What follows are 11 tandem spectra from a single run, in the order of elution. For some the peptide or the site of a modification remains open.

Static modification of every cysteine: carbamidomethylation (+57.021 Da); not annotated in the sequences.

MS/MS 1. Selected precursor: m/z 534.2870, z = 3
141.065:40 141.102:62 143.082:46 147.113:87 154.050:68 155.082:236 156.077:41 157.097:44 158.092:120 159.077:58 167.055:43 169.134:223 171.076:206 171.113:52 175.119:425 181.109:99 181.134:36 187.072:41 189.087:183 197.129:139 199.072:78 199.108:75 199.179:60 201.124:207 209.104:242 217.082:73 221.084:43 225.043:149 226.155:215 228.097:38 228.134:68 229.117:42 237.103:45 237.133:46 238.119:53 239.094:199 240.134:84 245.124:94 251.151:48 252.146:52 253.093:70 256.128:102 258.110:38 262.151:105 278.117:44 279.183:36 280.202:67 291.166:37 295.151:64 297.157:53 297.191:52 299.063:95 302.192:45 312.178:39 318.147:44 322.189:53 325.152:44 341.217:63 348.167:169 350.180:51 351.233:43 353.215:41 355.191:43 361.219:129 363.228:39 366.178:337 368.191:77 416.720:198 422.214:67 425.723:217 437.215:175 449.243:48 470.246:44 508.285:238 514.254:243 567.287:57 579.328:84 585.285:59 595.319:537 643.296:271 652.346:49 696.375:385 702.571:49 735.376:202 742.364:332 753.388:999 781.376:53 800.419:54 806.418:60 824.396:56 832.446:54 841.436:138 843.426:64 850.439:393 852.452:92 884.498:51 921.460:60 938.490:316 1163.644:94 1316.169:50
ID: DIHAPKPVVEAMHR selected as M+1
Assignment confidence: 0.99
Other candidates: none
Monoisotopic mass: 1598.8351 Da
Backbone bonds with an ion: 11 of 13
Protein's organism: Madurella mycetomatis
Measured neutral mass: 1599.839 Da (M+1 peak)
Order taken from the database: D1-I2, P5-K6
What each peak is: y1 175.119; b3 366.178; y6 742.364; y8 938.490; y5 643.296; y4 514.254; a2 201.124; b4 437.215; b3-H2O 348.167; y7 841.436; y1-NH3 158.092; y10 1163.644; b11++ 579.328; y2-NH3 295.151; y8-NH3 921.460; IHA internal 322.189; APK internal 297.191; b2 229.117; y2 312.178

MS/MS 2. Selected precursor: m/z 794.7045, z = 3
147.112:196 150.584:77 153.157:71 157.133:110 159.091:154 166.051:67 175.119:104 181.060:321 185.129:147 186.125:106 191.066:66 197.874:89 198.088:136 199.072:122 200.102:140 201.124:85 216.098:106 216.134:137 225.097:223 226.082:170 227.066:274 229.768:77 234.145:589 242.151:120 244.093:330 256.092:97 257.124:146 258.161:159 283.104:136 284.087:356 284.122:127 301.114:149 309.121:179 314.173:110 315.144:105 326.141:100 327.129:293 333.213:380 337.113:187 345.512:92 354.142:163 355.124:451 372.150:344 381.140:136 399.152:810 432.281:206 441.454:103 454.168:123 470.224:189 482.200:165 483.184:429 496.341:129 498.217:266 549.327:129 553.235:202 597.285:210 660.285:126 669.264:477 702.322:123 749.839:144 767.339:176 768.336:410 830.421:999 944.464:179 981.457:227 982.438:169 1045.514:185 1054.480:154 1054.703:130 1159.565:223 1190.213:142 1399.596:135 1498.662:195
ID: QN[+0.9840]GAQWVVDSHNTNPGEDVVSK
Assignment confidence: 0.99
Other candidates: none
Monoisotopic mass: 2381.0884 Da
Backbone bonds with an ion: 12 of 21
Protein's organism: Madurella mycetomatis
Measured neutral mass: 2381.092 Da
Order taken from the database: Q1-N2, Q5-V8, D9-H11, P15-D18
What each peak is: y8 830.421; PGED internal 399.152; y2 234.145; b6-NH3 669.264; b4-NH3 355.124; b5-NH3 483.184; b7-NH3 768.336; y3 333.213; b3-NH3 284.087; b4 372.150; b2 244.093; b2-NH3 227.066; PGEDV internal 498.217; SH internal 225.097; y11 1159.565; PGEDVV internal 597.285; y4 432.281; y1 147.112; y14 1498.662; y10 1045.514; y9 944.464; b7-H2O 767.339; b2-H2O 226.082; b5-H2O 482.200; b4-H2O 354.142; immonium W 159.091; b3 301.114; GAQ internal 257.124; y14++ 749.839; AQ internal 200.102; y2-H2O 216.134; b3-H2O 283.104; PGE internal 284.122; b12-H2O++ 660.285; DSHN internal 454.168; VVD internal 314.173; a2 216.098; QW internal 315.144

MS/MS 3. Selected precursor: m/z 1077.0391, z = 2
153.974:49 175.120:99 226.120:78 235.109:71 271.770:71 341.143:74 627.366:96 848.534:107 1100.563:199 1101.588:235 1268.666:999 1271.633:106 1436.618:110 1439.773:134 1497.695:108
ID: AYLDSYGIPAPQGSTVNELR selected as M+2
Assignment confidence: 0.60
Other candidates: none
Measured neutral mass: 2152.064 Da (M+2 peak)
What each peak is: y12 1268.666; y10 1100.563; y1 175.120; PQ internal 226.120; b2 235.109

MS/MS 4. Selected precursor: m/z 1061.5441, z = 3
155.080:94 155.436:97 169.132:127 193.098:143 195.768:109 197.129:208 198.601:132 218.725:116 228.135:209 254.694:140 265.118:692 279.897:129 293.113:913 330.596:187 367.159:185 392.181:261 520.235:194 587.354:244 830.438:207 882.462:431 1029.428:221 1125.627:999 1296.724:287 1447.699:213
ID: YEVQLEQGYDTFVVVDGLPVVNESQKPK selected as M+2
Assignment confidence: 0.60
Other candidates: none
Measured neutral mass: 3181.610 Da (M+2 peak)
What each peak is: y10 1125.627; b2 293.113; a2 265.118; b3 392.181; y5 587.354; VQ internal 228.135; PV internal 197.129; y7 830.438; b4 520.235; PV-CO internal 169.132

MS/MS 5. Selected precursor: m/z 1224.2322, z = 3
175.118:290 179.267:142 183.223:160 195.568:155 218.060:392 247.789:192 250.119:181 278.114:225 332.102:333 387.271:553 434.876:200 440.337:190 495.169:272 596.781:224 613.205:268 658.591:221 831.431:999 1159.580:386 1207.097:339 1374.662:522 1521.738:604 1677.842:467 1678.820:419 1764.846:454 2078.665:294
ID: GCNYYSVEVWGPGADLHSGVFGGTAQEPMTDLVR selected as M+1
Assignment confidence: 0.90
Other candidates: none
Monoisotopic mass: 3668.6664 Da
Backbone bonds with an ion: 11 of 33
Protein's organism: Madurella mycetomatis
Measured neutral mass: 3669.675 Da (M+1 peak)
Order taken from the database: G1-C2, Y5-H17, G19-V20, G22-T24, A25-E27, P28-D31, L32-V33
What each peak is: y7 831.431; y14 1521.738; y3 387.271; y13 1374.662; y16 1677.842; y17 1764.846; b2 218.060; y10 1159.580; b3 332.102; y1 175.118; b4 495.169; NY internal 278.114; NY-CO internal 250.119

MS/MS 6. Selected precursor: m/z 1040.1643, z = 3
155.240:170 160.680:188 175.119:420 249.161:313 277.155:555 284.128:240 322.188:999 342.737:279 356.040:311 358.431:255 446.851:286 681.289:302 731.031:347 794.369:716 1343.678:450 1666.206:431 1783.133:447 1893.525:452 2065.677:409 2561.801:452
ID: IYVTENGTSLKGENDMSLEQILEDDFR selected as M+2
Assignment confidence: 0.55
Other candidates: none
Measured neutral mass: 3117.471 Da (M+2 peak)
What each peak is: y2 322.188; y6 794.369; b2 277.155; y1 175.119; a2 249.161; y5 681.289

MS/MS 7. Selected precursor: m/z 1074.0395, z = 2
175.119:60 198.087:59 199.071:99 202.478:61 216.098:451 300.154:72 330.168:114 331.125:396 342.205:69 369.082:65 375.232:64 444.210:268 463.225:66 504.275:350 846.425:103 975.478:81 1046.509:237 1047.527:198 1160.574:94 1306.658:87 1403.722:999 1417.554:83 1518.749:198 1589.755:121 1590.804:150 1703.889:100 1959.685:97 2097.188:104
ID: NTDLLADPFIAENIDEVTR selected as M+1
Assignment confidence: 0.99
Other candidates: none
Monoisotopic mass: 2145.0590 Da
Backbone bonds with an ion: 13 of 18
Protein's organism: Madurella mycetomatis
Measured neutral mass: 2146.064 Da (M+1 peak)
Order taken from the database: N1-T2, F9-I10, N13-D15, V17-T18
What each peak is: y12 1403.722; b2 216.098; b3 331.125; y4 504.275; b4 444.210; y9 1046.509; y13 1518.749; y14 1589.755; TDL internal 330.168; y7 846.425; b2-NH3 199.071; y11 1306.658; y8 975.478; LAD internal 300.154; DLL internal 342.205; y3 375.232; y1 175.119; b2-H2O 198.087

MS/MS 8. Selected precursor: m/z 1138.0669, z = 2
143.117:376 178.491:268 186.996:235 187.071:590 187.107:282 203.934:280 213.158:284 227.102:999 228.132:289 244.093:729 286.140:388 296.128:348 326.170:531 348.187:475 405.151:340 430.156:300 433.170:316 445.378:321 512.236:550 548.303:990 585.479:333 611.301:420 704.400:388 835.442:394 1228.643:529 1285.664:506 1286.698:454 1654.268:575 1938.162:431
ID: GEGIPEVGEVWGVEMGVSLGSGK selected as M+2
Assignment confidence: 0.90
Other candidates: none
Monoisotopic mass: 2272.1045 Da
Backbone bonds with an ion: 6 of 22
Protein's organism: Madurella mycetomatis
Measured neutral mass: 2274.119 Da (M+2 peak)
Order taken from the database: G1-E2, I4-E14, G16-V17, S18-L19, G20-K23
What each peak is: y6 548.303; b3 244.093; b2 187.071; PEVGE internal 512.236; PEV internal 326.170; y4 348.187; PEVGEV internal 611.301; y9 835.442; y8 704.400; EVG internal 286.140; y2-NH3 187.107

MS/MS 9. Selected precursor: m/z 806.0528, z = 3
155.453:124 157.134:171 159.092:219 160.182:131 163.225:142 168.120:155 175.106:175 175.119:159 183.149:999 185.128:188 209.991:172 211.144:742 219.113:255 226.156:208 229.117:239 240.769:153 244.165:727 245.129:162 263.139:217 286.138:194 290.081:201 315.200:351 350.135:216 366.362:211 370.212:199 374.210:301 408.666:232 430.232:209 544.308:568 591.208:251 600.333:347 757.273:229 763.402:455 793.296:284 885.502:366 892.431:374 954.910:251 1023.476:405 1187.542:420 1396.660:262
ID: TTSDCEVIIPLYMEYGLDAPK selected as M+1
Assignment confidence: 0.90
Other candidates: none
Monoisotopic mass: 2414.1386 Da
Backbone bonds with an ion: 9 of 20
Protein's organism: Madurella mycetomatis
Measured neutral mass: 2415.137 Da (M+1 peak)
Order taken from the database: T1-V7, P10-Y12, G16-L17, P20-K21
What each peak is: y2 244.165; y7 763.402; y9 1023.476; y8 892.431; y3 315.200; y6 600.333; b7 793.296; y12 1396.660; EYG internal 350.135; y4 430.232; y2-H2O 226.156; GLD internal 286.138; a2 175.106

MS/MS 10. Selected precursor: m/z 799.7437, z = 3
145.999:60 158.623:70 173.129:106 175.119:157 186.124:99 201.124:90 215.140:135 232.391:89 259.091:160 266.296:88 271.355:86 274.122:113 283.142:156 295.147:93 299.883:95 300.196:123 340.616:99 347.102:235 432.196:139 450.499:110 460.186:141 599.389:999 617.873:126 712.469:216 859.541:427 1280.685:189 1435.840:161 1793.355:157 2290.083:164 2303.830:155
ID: ICGELSTQQVEEYFIPLTIR selected as M+1
Assignment confidence: 0.90
Other candidates: none
Monoisotopic mass: 2395.2093 Da
Backbone bonds with an ion: 7 of 19
Protein's organism: Madurella mycetomatis
Measured neutral mass: 2396.209 Da (M+1 peak)
Order taken from the database: I1-C2, G3-E4, L5-V10, E11-Y13, P16-I19
What each peak is: y5 599.389; y7 859.541; CGE internal 347.102; y6 712.469; y10 1280.685; EE internal 259.091; y1 175.119; b4 460.186; LT internal 215.140; y5++ 300.196; b2 274.122; LS-CO internal 173.129; y3-H2O++ 186.124; LS internal 201.124

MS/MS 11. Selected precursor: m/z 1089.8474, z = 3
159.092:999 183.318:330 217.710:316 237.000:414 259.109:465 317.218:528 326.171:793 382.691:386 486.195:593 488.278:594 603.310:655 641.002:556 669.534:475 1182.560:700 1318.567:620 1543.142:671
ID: EFGSTPEKPEDTPLDELGAAMQATFDGNLGK selected as M+2
Assignment confidence: 0.60
Other candidates: none
Measured neutral mass: 3266.520 Da (M+2 peak)
What each peak is: PLD internal 326.171; y6 603.310; b12 1318.567; y5 488.278; y3 317.218; b2-H2O 259.109

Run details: The sample was prepared from Madurella mycetomatis. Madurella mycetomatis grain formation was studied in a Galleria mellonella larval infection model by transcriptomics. Mycelia grown 7 days in iron-deplete medium, ground in liquid nitrogen, SDS lysis, FASP tryptic digest; 250 ng peptides on Dionex RSLCnano with Q Exactive, 2 h 13 min gradient, Top15 DDA; Proteome Discoverer search. Conditions of this sample: strain: MM55; material: mycelia; treatment: iron limitation; time: 7 days; medium: iron-deplete yeast nitrogen base with glucose and glutamine, pH 6.5; extract: SDS lysate, FASP tryptic digest. Proteolysis: trypsin. Mass spectrometer: Q Exactive. Fragmentation method: HCD.